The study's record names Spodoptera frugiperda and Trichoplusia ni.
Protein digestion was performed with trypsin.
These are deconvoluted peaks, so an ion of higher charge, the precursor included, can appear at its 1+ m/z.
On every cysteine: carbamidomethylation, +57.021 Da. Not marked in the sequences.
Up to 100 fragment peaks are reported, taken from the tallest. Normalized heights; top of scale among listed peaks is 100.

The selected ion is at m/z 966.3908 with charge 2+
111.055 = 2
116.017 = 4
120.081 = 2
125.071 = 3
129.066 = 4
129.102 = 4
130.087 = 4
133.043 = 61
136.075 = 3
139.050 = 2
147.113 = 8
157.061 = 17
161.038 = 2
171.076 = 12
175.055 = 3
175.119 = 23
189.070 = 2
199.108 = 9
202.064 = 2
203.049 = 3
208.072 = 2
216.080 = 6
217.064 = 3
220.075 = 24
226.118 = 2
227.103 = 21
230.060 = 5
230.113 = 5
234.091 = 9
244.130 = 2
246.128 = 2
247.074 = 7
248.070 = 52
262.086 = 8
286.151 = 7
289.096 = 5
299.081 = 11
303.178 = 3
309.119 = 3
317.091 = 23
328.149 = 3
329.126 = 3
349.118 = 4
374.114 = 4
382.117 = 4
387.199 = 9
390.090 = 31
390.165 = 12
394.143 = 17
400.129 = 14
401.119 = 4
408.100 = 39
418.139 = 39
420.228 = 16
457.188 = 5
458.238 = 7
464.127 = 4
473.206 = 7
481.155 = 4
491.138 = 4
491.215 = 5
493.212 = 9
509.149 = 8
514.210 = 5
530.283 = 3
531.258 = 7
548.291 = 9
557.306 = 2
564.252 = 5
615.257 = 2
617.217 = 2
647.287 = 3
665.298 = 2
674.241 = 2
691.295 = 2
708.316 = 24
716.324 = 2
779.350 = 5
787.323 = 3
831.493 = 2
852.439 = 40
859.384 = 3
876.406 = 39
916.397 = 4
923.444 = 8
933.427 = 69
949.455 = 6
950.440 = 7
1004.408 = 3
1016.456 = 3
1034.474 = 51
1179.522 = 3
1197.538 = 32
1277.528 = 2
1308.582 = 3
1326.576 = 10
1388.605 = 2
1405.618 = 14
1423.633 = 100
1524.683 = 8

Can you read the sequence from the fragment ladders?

Precursor m/z = 966.3908, charge = 2+, neutral mass = 1930.767 Da.

y series | from C-terminus | start H2O + H+ (19.018):
y1 147.113: +128.095 = K
y3 420.228: +273.115 = a gap consistent with C(+57.02) + L/I, or S + W
y4 548.291: +128.063 = Q
y5 708.316: +160.025 = C(+57.02)
y6 779.350: +71.034 = A
y7 876.406: +97.056 = P
y8 933.427: +57.021 = G
y9 1034.474: +101.047 = T
y10 1197.538: +163.064 = Y
y11 1326.576: +129.038 = E
y12 1423.633: +97.057 = P
y13 1524.683: +101.050 = T
Last y ion to whole peptide (MH+): 407.09 = an unresolved gap

Reading from the N-terminal end, the b series starts at a proton (1.007):
b2 248.070: +247.063 = a gap consistent with C(+57.02) + S
b3 408.100: +160.030 = C(+57.02)
b4 509.149: +101.049 = T

What the steps support is [247.063]CTPEYTGPACQ[273.115]K; they leave the rest open.

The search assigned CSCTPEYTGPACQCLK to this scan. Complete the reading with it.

C[Carbamidomethyl]S weighs 247.063, for the gap of 247.063.
C[Carbamidomethyl]L weighs 273.115, for the gap of 273.115.
The peptide's calculated mass is 1930.768 Da.

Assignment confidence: high, 99%
Assignments: [(129.10, "y1-H2O"), (130.09, "y1-NH3"), (133.04, "a1"), (136.08, "immonium Y"), (147.11, "y1"), (199.11, "internal-TP"), (220.08, "a2"), (226.12, "internal-GPA"), (227.10, "internal-PE"), (230.06, "b2-H2O"), (234.09, "internal-CT-CO"), (248.07, "b2"), (262.09, "internal-CT"), (289.10, "internal-CQ"), (328.15, "internal-TPE"), (329.13, "internal-PAC"), (349.12, "internal-SCT"), (390.09, "b3-H2O"), (390.17, "internal-PEY"), (408.10, "b3"), (420.23, "y3"), (457.19, "internal-PACQ"), (481.16, "a4"), (491.14, "b4-H2O"), (491.22, "internal-TPEY"), (509.15, "b4"), (531.26, "y4-NH3"), (548.29, "y4"), (617.22, "internal-PACQC"), (691.30, "y5-NH3"), (708.32, "y5"), (779.35, "y6"), (859.38, "y7-NH3"), (876.41, "y7"), (916.40, "y8-NH3"), (933.43, "y8"), (1016.46, "y9-H2O"), (1034.47, "y9"), (1179.52, "y10-H2O"), (1197.54, "y10"), (1308.58, "y11-H2O"), (1326.58, "y11"), (1405.62, "y12-H2O"), (1423.63, "y12"), (1524.68, "y13")]